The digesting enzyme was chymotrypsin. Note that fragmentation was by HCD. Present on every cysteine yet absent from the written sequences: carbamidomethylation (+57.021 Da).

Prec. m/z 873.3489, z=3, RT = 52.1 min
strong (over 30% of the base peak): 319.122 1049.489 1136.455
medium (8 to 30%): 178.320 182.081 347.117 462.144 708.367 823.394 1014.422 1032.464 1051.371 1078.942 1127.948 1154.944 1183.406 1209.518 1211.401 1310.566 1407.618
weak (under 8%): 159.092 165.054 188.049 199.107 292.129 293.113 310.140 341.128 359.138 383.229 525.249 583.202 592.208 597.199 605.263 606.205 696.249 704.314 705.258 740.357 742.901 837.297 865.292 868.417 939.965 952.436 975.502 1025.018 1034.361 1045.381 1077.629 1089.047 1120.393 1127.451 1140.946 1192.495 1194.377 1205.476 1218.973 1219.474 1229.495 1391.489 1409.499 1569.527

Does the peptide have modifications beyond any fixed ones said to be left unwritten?
No modifications to list.

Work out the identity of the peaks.
y1 at 182.08, y2 at 310.14, y5 at 708.37, y6 at 823.39, y7 at 952.44, y8 at 1049.49, y8^2+ at 525.25, y9 at 1209.52, y9^2+ at 605.26, y10 at 1310.57, y11 at 1407.62, y11^2+ at 704.31, y16^2+ at 1014.42, y17^2+ at 1078.94, y18^2+ at 1136.46, y19^2+ at 1229.50, b2 at 347.12, b3 at 462.14, b8 at 1051.37, b9 at 1211.40, b9^2+ at 606.21, b11 at 1409.50, b11^2+ at 705.26, b12 at 1569.53, b18^2+ at 1154.94, b19^2+ at 1218.97, y2-18 at 292.13, y2-17 at 293.11, y8-17 at 1032.46, y9-17 at 1192.50, y18-18^2+ at 1127.45, y18-17^2+ at 1127.95, b9-17 at 1194.38, b9-18^2+ at 597.20, b11-18 at 1391.49, b11-18^2+ at 696.25, a2 at 319.12, a9 at 1183.41, PT internal at 199.11, CPT-18 internal at 341.13, CPT internal at 359.14, PEDRLE internal at 740.36, immonium W at 159.09, b19^2+ iso1 at 1219.47

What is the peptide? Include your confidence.
CWDECRGSCPTCPEDRLEQY - 0.99

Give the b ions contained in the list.
b2, b3, b8, b9, b11, b12, b18 and b19.

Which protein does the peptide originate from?
IgGFc-binding protein (FCGBP, Q9Y6R7), residues 1853 to 1872.

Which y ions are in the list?
y1, y2, y5, y6, y7, y8, y9, y10, y11, y16, y17, y18 and y19.

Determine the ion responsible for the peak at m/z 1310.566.
The identity of the m/z 1310.566 peak is y10: the last 10 residues (TCPEDRLEQY), charge 1+.